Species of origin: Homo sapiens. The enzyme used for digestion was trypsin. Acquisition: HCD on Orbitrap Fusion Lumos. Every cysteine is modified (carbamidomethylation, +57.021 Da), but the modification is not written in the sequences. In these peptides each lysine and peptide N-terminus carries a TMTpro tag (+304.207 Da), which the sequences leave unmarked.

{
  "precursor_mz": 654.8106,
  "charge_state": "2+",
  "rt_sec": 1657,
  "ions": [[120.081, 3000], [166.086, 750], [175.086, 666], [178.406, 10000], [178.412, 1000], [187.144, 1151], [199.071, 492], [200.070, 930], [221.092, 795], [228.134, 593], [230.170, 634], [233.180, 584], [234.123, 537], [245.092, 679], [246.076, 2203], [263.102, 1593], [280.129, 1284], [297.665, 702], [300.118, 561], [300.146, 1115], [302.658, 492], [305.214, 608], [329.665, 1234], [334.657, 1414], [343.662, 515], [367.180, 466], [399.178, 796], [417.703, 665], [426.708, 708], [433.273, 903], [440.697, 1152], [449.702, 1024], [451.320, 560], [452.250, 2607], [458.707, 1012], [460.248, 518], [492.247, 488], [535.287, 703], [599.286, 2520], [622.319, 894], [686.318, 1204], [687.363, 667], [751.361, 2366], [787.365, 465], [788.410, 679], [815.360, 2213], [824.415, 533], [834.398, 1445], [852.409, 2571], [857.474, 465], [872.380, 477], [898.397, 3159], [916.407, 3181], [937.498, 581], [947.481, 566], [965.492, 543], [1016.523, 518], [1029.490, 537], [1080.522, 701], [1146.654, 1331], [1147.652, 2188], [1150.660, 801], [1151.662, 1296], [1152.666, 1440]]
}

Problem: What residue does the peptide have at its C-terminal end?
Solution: F (phenylalanine).

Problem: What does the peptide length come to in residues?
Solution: 8 residues.

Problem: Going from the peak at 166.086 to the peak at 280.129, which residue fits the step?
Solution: The residue mass of asparagine (N) is 114.043, which matches the gap of 114.043.

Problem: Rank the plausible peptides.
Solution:
1. M(ox)M(ox)SETLNF: 99%

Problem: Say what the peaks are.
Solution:
immonium F	120.081
y(1)	166.086
y(2)-NH3	263.102
y(2)	280.129
tag ion	305.214
b(1)	452.250
b(2)-CH4SO	535.287
b(2)	599.286
b(3)-CH4SO	622.319
b(3)	686.318
b(4)-CH4SO	751.361
a(4)	787.365
b(4)	815.360
b(5)-CH4SO	852.409
b(5)-H2O	898.397
b(5)	916.407
b(6)-CH4SO	965.492
b(6)	1029.490

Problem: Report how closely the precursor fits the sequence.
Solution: Against the calculated m/z of 654.8104, the error is +0.3 ppm.

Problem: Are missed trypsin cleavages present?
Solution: None were missed.